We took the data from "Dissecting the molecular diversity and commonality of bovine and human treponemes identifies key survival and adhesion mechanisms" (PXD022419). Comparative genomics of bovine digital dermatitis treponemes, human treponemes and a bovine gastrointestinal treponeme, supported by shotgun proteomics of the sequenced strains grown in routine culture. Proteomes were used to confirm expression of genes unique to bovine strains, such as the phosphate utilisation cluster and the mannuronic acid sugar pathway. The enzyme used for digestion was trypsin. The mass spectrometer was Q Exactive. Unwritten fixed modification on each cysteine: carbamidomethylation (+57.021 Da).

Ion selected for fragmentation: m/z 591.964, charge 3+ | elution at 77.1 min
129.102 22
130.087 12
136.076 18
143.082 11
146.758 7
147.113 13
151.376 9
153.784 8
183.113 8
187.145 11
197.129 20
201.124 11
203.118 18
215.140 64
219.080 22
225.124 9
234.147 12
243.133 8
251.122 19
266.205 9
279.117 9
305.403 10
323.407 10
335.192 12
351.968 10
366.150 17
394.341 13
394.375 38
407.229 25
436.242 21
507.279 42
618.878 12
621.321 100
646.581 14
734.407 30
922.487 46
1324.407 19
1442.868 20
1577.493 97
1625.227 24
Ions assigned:
mz,ion
147.113,y1
234.147,y2
335.192,y3
436.242,y4
507.279,y5
621.321,y6
734.407,y7
922.487,y9
243.133,b2
129.102,y1-18
130.087,y1-17
225.124,b2-18
215.140,a2
183.113,int(IS-18)
201.124,int(IS)
219.080,int(SM)
251.122,int(MF-28)
279.117,int(MF)
366.150,int(SMF)
Best match: ELISMFMSTINATTSK - very strong
Elemental formula: C76H128N18O26S2 | Monoisotopic mass: 1772.8689 Da | Explained intensity: 54% | Bonds covered: 9 of 15 | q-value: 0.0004 | Protein match: Large ribosomal subunit protein uL10 (rplJ, A0A0B7GYU5) | Location: 138-153 | Observed mass: 1772.870 Da | Residues whose order the peaks leave open: E1-L2, I3-M7, S8-T9